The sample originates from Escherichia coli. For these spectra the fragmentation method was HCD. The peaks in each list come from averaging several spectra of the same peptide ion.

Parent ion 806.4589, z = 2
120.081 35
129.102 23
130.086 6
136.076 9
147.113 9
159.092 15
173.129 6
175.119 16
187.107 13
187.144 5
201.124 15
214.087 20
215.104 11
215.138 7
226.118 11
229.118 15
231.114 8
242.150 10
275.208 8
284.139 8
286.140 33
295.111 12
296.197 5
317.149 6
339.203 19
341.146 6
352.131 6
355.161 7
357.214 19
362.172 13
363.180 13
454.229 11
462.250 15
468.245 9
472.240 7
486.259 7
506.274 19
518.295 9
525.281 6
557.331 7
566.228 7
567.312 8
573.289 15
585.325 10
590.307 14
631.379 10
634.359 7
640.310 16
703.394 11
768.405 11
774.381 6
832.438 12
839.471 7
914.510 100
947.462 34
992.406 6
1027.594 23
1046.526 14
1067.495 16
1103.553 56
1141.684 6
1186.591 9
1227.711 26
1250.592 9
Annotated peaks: y1 147.113; y2 275.208; y4 518.295; y5 631.379; y7 914.510; y8 1027.594; y10 1227.711; b2 229.118; b3 286.140; b5 472.240; b6 585.325; y1-H2O 129.102; y1-NH3 130.086; b5-H2O 454.229; b6-H2O 567.312; a2 201.124; a6 557.331; internal GVSL 357.214; internal PWLQ 525.281; internal PWLQD 640.310; internal PWLQDK 768.405; imm(W) 159.092
Best hit: LDGVSLLPWLQDKK (near certain)
Modified residues: none
Theoretical neutral mass: 1610.9032 Da
Intensity explained: 43%
Cleavages seen: 10 of 13
Protein's organism: Escherichia coli
Residues the ladder does not order: L1-D2, P8-W9, Q11-D12